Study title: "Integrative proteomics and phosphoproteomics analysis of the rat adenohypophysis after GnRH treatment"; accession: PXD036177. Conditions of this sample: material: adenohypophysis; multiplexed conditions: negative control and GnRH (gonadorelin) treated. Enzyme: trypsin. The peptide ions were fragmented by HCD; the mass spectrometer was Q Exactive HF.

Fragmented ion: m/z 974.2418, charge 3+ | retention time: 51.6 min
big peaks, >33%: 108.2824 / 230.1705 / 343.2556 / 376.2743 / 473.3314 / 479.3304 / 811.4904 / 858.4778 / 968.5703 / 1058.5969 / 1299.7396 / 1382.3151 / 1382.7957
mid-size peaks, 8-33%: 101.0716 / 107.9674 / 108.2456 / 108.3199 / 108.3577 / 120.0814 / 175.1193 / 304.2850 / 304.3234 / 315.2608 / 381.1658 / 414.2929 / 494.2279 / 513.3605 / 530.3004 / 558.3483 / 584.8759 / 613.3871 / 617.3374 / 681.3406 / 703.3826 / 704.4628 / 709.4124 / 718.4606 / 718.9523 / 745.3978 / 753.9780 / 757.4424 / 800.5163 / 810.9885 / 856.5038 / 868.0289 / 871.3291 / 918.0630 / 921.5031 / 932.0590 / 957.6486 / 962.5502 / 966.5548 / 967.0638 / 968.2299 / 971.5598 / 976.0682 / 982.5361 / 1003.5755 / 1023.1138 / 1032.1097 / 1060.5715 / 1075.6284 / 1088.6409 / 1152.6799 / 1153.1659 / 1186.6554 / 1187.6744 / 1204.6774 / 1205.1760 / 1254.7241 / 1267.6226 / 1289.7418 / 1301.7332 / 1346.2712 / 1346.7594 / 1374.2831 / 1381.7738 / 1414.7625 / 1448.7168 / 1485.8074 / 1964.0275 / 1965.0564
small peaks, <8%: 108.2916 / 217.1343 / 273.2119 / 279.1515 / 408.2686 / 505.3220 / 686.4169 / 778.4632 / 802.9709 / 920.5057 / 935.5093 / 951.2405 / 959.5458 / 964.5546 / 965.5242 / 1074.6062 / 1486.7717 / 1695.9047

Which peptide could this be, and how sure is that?
(tmt)-IAVSK(tmt)PNGPLADLQSLLQSGAQVR
Confidence: 99%
Runners-up: nothing close

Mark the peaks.
  101.0716 Imm-Q
  175.1193 y1
  230.1705 intact tag
  315.2608 a1
  343.2556 b1
  414.2929 b2
  479.3304 b5++
  513.3605 b3
  530.3004 y5
  584.8759 b7++
  613.3871 b8++
  617.3374 y6
  718.4606 b10++
  745.3978 y7
  753.9780 b11++
  802.9709 b12-NH3++
  811.4904 b12++
  858.4778 y8
  868.0289 b13++
  932.0590 b14++
  957.6486 b5
  967.0638 b15-NH3++
  968.2299 precursor-H2O+++
  968.5703 precursor-NH3+++
  971.5598 y9
  982.5361 y19++
  1023.1138 b16-H2O++
  1032.1097 b16++
  1058.5969 y10
  1152.6799 b18++
  1186.6554 y11
  1187.6744 b19-NH3++
  1204.6774 y21++
  1205.1760 y21++ iso1
  1289.7418 y23++
  1299.7396 y12
  1414.7625 y13
  1485.8074 y14